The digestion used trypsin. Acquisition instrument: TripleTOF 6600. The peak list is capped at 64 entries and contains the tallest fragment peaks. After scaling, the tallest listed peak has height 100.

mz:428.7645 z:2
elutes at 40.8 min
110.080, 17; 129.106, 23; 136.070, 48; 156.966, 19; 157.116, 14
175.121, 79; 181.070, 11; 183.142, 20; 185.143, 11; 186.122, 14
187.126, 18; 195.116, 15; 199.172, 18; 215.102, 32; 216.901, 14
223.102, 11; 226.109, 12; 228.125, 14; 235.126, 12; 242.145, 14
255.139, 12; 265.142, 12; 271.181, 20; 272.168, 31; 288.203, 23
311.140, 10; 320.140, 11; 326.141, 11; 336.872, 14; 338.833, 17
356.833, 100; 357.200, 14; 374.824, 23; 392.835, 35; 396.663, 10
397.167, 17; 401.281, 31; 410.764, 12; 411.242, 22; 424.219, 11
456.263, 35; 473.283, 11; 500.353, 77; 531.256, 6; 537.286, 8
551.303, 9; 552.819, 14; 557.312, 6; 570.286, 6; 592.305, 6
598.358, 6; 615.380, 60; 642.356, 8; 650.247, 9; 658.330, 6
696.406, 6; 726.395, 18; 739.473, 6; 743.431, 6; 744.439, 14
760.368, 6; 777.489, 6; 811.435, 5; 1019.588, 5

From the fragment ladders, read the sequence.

Precursor m/z = 428.7645, charge = 2+, neutral mass = 855.514 Da.

y series, read from the C-terminus, beginning at water plus a proton (19.018):
y1 175.121: +156.103 = R
y2 288.203: +113.082 = L/I
y3 401.281: +113.078 = L/I
y4 500.353: +99.072 = V
y5 615.380: +115.027 = D
y6 743.431: +128.051 = Q
Last y -> MH+ (whole peptide): 113.09 = L/I

The matching sequence is IQDVLIR, which has a calculated mass of 855.518 Da. Caveat: nothing in these steps tells L from I.

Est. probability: 0.99
Peak assignments:
y1	175.121
b2	242.145
y2-NH3	271.181
y2	288.203
y3	401.281
y4	500.353
y5-NH3	598.358
y5	615.380
y6	743.431